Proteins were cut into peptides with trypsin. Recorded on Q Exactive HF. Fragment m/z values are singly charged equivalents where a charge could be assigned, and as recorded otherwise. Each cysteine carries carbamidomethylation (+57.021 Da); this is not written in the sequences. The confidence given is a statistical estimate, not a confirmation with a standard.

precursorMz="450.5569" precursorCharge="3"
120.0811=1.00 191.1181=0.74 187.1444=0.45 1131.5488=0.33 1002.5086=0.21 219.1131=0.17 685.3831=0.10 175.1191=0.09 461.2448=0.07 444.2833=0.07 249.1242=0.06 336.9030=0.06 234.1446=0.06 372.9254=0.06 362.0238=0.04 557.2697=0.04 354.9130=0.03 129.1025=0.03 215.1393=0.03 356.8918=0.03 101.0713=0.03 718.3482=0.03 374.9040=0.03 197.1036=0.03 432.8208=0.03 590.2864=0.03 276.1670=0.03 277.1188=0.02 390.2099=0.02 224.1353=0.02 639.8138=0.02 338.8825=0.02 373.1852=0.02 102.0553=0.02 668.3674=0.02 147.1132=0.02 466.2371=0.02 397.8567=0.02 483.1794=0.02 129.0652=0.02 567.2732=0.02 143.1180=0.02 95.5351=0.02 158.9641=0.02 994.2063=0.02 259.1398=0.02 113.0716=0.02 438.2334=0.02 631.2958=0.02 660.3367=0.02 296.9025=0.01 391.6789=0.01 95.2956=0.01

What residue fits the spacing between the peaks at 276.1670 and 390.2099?
Gap: 114.0429 | Match: asparagine (N) | Residue mass: 114.0429

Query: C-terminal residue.
Arginine (R).

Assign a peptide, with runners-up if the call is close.
AFEAGRQEANTR
Confidence in the match: very strong

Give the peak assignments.
120.0811 = imm F, 191.1181 = a2, 1131.5488 = y10, 1002.5086 = y9, 219.1131 = b2, 175.1191 = y1, 461.2448 = y4, 249.1242 = int. FE-28, 557.2697 = y10-18^2+, 101.0713 = imm Q, 718.3482 = y6, 590.2864 = y5, 276.1670 = y2, 277.1188 = int. FE, 390.2099 = y3, 639.8138 = y11^2+, 373.1852 = y3-17, 102.0553 = imm E, 466.2371 = y8^2+, 129.0652 = int. AG, 259.1398 = y2-17, 631.2958 = y11-17^2+

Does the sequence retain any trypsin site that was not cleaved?
1 missed: after R6.

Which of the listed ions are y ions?
y1, y2, y3, y4, y5, y6, y8, y9, y10 and y11.

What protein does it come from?
40S ribosomal protein S8 (VDGE_07517, A0A444RKI7), residues 62 to 73; it is shared, with other genes numbering 1.

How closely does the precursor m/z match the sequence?
Calculation gives m/z 450.5567, hence an error of +0.4 ppm.